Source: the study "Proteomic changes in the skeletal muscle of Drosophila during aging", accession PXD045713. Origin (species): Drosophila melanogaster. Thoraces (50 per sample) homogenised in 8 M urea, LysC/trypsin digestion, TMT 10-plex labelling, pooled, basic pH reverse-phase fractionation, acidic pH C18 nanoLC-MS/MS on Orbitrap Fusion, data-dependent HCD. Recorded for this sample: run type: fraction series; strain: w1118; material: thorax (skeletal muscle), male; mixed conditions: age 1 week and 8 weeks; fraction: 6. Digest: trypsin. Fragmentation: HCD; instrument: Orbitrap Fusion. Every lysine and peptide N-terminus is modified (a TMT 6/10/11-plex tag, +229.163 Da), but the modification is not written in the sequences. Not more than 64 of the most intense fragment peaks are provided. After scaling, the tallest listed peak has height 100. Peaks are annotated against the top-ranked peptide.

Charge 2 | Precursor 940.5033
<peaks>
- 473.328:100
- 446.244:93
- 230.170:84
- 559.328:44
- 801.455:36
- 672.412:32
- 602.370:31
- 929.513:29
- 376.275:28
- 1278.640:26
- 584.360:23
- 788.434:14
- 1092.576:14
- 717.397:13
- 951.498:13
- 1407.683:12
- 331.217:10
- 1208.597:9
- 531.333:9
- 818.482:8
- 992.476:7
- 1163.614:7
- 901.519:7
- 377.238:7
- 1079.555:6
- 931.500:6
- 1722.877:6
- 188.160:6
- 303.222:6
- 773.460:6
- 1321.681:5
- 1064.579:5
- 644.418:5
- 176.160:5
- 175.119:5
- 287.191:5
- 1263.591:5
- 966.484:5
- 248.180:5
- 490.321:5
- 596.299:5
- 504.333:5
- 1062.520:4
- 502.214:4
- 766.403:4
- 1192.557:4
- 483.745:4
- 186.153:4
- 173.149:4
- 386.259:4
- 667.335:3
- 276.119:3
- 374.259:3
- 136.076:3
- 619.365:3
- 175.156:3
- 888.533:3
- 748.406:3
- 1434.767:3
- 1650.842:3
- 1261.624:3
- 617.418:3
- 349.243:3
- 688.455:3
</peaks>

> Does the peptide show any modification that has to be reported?
None to report.

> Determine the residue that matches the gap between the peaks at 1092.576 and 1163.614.
The interval measures 71.038 and matches alanine (A), residue mass 71.037.

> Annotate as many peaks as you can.
136.076 imm Y; 230.170 cleaved tag; 303.222 a1; 331.217 b1; 376.275 y1; 446.244 b2; 473.328 y2; 531.333 a3; 559.328 b3; 584.360 y3-H2O; 602.370 y3; 644.418 a4; 672.412 b4; 717.397 y4; 773.460 a5; 788.434 y5; 801.455 b5; 901.519 a6; 929.513 b6; 931.500 p-H2O 2+; 951.498 y6; 1062.520 y7-NH3; 1064.579 a7; 1079.555 y7; 1092.576 b7; 1163.614 b8; 1208.597 y8; 1261.624 b9-NH3; 1278.640 b9; 1321.681 y9; 1407.683 b10; 1434.767 y10

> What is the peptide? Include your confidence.
TDIIEQYADEPK
Estimated confidence: 99%

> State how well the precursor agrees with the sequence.
The theoretical m/z is 940.5063, which gives an error of -3.2 ppm.